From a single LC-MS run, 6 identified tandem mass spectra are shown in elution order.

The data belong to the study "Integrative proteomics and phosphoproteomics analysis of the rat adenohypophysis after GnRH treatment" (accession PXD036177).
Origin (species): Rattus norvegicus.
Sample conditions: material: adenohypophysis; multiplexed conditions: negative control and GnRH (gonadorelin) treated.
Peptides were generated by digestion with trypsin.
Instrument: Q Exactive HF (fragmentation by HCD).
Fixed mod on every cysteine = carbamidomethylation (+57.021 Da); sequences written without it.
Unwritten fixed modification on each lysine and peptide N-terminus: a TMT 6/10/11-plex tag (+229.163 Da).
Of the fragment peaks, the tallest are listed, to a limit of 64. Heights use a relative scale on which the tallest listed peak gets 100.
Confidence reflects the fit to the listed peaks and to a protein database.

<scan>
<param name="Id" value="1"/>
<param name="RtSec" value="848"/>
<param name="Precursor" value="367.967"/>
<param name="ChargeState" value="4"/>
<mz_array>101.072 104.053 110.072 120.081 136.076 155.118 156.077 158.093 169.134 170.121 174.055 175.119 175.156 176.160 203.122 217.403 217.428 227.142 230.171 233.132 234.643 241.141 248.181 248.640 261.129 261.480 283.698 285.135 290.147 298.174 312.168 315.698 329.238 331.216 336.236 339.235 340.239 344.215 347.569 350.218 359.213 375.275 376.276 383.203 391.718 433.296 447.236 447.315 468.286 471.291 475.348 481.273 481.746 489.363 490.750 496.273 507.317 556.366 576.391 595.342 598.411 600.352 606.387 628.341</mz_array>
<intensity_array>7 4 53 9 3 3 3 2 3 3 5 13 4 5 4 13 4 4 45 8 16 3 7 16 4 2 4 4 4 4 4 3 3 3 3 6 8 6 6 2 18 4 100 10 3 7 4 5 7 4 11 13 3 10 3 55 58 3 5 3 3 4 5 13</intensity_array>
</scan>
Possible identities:
1) NHFHQSLK | 99%
Mods: only the fixed ones
Elemental formula: C61[13C]8H107N17[15N]2O16
Neutral mass: 1467.839 Da
Order taken from the database: none
Assigned peaks: 376.276 y1, 489.363 y2, 576.391 y3, 344.215 b1, 481.273 b2, 241.141 b2^2, 628.341 b3, 383.203 b4^2, 447.236 b5^2, 490.750 b6^2, 481.746 b6-18^2, 600.352 a3, 101.072 immonium Q, 110.072 immonium H, 120.081 immonium F, 230.171 intact tag

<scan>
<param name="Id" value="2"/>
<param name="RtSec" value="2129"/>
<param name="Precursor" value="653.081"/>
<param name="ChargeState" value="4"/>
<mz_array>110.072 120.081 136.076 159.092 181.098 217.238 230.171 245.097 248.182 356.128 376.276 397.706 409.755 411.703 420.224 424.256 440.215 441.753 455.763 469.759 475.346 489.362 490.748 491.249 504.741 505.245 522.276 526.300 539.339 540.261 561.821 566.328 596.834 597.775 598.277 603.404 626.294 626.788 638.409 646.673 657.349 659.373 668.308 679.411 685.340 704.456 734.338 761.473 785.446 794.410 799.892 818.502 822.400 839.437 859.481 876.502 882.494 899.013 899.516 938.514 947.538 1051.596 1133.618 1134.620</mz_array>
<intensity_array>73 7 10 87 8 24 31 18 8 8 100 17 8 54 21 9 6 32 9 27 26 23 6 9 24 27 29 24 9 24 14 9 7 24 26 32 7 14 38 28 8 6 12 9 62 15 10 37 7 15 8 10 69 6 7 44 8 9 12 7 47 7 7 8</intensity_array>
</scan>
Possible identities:
1) QAHLCVLASNCDEPM[+15.9949]YVK | 99%
Mods: oxidation on M15
Elemental formula: C106[13C]8H183N27[15N]2O34S3
Neutral mass: 2608.295 Da
Order taken from the database: Q1-H3, S9-D12
Assigned peaks: 376.276 y1, 475.346 y2, 638.409 y3, 785.446 y4, 882.494 y5, 441.753 y5^2, 566.328 b3, 679.411 b4, 839.437 b5, 420.224 b5^2, 938.514 b6, 469.759 b6^2, 1051.596 b7, 526.300 b7^2, 561.821 b8^2, 799.892 b12^2, 818.502 y5-64, 409.755 y5-64^2, 110.072 immonium H, 136.076 immonium Y, 230.171 intact tag
Probably co-isolated: YEYHWADGTNIK (3+, m/z 652.34): 489.362 y2, 522.276 b2, 603.404 y3, 685.340 b3, 704.456 y4, 761.473 y5, 822.400 b4, 876.502 y6, 947.538 y7, 1133.618 y8

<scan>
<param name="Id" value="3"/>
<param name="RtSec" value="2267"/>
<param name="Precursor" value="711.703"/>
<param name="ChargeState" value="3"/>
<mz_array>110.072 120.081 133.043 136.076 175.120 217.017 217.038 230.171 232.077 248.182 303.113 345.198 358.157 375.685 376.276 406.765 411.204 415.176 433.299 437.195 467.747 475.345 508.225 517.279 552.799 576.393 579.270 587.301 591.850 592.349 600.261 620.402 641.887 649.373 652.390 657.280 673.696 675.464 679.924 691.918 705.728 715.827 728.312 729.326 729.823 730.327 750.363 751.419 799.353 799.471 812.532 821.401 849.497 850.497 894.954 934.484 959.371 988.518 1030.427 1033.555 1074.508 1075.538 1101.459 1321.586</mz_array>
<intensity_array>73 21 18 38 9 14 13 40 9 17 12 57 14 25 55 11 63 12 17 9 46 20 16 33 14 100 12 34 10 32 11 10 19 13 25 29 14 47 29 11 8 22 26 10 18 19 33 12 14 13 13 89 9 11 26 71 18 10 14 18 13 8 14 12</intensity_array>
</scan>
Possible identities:
1) DPPLFCDCSHVTVK | 99%
Mods: only the fixed ones
Elemental formula: C88[13C]8H151N21[15N]2O27S2
Neutral mass: 2132.087 Da
Order taken from the database: P2-L4, C6-D7, C8-S9
Assigned peaks: 376.276 y1, 475.345 y2, 576.393 y3, 675.464 y4, 812.532 y5, 406.765 y5^2, 894.954 y13^2, 345.198 b1, 652.390 b4, 799.471 b5, 1074.508 b7, 1321.586 b9, 729.823 b10^2, 730.327 internal PPLFCD, 110.072 immonium H, 120.081 immonium F, 133.043 immonium C(cam), 230.171 intact tag

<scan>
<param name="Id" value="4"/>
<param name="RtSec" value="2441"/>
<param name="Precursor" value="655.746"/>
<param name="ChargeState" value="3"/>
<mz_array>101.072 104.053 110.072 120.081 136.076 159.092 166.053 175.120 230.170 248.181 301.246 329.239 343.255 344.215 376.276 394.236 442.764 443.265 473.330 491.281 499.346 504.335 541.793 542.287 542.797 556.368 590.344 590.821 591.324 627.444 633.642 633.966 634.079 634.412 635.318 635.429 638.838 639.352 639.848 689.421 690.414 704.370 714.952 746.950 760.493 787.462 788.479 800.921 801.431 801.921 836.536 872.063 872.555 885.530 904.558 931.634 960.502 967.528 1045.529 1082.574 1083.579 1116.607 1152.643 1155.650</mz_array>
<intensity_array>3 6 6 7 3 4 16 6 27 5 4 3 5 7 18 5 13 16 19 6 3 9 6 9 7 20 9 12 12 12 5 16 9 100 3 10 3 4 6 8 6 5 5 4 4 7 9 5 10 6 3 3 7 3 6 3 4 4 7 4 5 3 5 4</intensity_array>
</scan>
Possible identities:
1) NFVVVM[+15.9949]VTKPK | 99%
Mods: oxidation on M6
Elemental formula: C83[13C]12H160N17[15N]3O21S
Neutral mass: 1964.216 Da
Order taken from the database: M6-V7, T8-K9
Assigned peaks: 376.276 y1, 473.330 y2, 931.634 y4, 344.215 b1, 491.281 b2, 590.344 b3, 689.421 b4, 788.479 b5, 746.950 b9^2, 760.493 a5, 634.412 prec-64^3, 104.053 immonium M, 120.081 immonium F, 230.170 intact tag

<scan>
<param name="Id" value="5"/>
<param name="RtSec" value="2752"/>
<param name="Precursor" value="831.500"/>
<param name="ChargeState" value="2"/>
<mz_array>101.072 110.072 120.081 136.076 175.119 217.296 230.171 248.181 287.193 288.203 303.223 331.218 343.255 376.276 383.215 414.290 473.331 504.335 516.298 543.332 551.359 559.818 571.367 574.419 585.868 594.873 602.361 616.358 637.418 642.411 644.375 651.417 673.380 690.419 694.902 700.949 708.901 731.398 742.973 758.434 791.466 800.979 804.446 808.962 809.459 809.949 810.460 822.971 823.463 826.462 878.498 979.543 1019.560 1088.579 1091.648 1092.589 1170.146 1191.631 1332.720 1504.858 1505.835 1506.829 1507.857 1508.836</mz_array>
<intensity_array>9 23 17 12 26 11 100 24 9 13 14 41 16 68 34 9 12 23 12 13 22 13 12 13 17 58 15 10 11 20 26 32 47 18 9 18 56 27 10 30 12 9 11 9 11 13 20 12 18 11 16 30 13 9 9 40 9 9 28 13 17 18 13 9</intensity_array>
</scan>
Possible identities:
1) IAEGPYIDVVK | 90%
Mods: only the fixed ones
Elemental formula: C72[13C]8H130N14[15N]2O21
Neutral mass: 1660.985 Da
Order taken from the database: G4-D8
Assigned peaks: 376.276 y1, 574.419 y3, 343.255 b1, 414.290 b2, 543.332 b3, 1088.579 b8, 822.971 prec-17^2, 136.076 immonium Y, 230.171 intact tag

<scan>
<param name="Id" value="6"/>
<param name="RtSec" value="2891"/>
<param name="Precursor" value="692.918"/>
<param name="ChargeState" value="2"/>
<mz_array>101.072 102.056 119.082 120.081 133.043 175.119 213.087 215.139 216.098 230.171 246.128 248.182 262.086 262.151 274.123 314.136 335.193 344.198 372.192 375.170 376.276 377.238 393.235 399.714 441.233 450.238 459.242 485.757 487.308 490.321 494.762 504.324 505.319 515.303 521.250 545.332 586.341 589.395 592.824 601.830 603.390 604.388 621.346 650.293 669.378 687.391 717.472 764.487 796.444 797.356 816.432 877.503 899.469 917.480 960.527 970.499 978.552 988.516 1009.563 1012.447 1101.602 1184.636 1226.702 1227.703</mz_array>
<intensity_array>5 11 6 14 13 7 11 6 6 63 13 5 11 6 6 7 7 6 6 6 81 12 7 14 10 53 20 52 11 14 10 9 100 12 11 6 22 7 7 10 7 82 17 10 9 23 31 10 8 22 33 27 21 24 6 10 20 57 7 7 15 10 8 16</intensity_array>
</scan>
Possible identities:
1) YLDLFQK | 90%
Mods: only the fixed ones
Elemental formula: C61[13C]8H107N11[15N]2O16
Neutral mass: 1383.821 Da
Order taken from the database: L2-D3, L4-Q6
Assigned peaks: 376.276 y1, 764.487 y4, 393.235 b1, 621.346 b3, 1009.563 b6, 487.308 y2-17, 101.072 immonium Q, 120.081 immonium F, 230.171 intact tag
Probably co-isolated: VGEATETALTCLVEK (3+, m/z 693.72): 505.319 y2, 515.303 b3, 586.341 b4, 604.388 y3, 687.391 b5, 717.472 y4, 816.432 b6, 877.503 y5, 917.480 b7, 978.552 y6, 988.516 b8, 1101.602 b9